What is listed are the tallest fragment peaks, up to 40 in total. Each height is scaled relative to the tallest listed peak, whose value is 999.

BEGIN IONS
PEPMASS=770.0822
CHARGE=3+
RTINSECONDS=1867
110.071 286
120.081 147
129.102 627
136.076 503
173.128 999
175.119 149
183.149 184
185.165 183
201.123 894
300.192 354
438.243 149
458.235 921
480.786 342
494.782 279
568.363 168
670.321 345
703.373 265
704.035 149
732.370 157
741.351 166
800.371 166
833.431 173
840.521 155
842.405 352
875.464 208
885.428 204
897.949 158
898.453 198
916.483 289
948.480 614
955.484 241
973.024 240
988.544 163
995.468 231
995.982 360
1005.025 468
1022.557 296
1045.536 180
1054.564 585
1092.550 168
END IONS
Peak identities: y(13)(2+) at 703.373; y(15)(2+) at 833.431; y(16)(2+) at 897.949; y(17)(2+) at 948.480; y(18)(2+) at 1005.025; y(19)(2+) at 1054.564; b(2) at 201.123; b(3) at 300.192; y(1)-H2O at 129.102; y(17)-CH4SO(2+) at 916.483; y(18)-CH4SO(2+) at 973.024; y(19)-CH4SO(2+) at 1022.557; y(19)-H2O(2+) at 1045.536; a(2) at 173.128; Imm-F at 120.081; y(16)(2+) 13C at 898.453
Top hit: TVVLTELM(ox)IFKERPGAASSDK
Confidence in the match: 0.90
Alternative assignments: none found
Formula: C101H170N26O33S; Cleavages seen: 6 of 20; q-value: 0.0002; Source protein: Uncharacterized protein (Amuc_0174, B2ULX4); Taxon: Akkermansia muciniphila

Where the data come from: Sample species: Akkermansia muciniphila ATCC BAA-835. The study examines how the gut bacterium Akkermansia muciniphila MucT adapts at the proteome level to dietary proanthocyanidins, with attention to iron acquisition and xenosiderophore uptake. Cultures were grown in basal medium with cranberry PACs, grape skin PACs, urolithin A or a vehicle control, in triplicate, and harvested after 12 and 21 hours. Sample details: strain: MucT (ATCC BAA-835); material: cells; medium: basal medium; treatment: vehicle control; time: 21 h. The protein sample was treated with trypsin for digestion. Run on Orbitrap Exploris 480, fragmented with HCD.